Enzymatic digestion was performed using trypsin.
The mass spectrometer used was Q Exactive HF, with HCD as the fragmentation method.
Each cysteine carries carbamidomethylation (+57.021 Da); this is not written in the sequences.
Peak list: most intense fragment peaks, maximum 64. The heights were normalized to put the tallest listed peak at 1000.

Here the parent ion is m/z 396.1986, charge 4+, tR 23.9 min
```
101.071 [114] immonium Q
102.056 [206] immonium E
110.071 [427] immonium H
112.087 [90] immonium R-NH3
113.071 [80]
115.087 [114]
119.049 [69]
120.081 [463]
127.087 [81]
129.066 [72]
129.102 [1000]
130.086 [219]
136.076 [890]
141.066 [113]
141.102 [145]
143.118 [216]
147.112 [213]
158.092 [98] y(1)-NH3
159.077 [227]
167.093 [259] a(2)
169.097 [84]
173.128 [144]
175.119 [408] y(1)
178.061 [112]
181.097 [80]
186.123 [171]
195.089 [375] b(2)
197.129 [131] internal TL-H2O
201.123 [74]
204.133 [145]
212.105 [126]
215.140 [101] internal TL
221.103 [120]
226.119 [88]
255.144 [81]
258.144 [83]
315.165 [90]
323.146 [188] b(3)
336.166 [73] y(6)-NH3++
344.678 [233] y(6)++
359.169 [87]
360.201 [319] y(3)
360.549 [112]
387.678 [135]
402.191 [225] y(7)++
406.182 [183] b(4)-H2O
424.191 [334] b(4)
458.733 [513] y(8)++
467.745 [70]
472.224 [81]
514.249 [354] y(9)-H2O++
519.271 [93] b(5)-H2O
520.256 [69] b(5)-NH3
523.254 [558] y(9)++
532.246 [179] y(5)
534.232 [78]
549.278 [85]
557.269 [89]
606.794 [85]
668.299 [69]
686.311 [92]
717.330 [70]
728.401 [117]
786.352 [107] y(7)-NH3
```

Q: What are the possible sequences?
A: GHQTLELDRGDGQR - 0.99

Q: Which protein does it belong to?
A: Desmocollin 2 (DSC2, F6UVP2), residues 787 to 800.

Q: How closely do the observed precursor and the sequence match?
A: Computed m/z 396.1987, giving -0.1 ppm error.

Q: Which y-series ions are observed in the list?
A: y1, y3, y5, y6, y7, y8 and y9.